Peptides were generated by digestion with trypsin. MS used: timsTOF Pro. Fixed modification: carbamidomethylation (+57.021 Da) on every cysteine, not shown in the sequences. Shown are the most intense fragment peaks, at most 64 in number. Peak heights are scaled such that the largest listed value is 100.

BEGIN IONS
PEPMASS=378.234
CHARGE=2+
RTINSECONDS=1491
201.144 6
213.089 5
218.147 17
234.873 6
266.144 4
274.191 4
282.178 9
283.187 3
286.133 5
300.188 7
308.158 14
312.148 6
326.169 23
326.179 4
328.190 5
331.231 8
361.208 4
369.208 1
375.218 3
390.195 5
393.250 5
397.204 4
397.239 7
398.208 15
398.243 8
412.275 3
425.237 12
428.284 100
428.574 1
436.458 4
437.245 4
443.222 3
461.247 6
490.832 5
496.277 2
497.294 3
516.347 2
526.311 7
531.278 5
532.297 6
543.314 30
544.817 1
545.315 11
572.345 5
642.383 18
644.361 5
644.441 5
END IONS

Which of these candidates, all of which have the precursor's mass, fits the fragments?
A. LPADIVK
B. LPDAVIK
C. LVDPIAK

C
Matching b and y ions: 3 for A, 4 for B and 7 for C.

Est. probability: 98%
Explained peaks:
* 218.147 = y2
* 331.231 = y3
* 428.284 = y4
* 543.314 = y5
* 642.383 = y6
* 328.190 = b3
* 425.237 = b4
* 300.188 = a3
* 282.178 = PIA internal
* 326.169 = DPI internal
* 397.204 = DPIA internal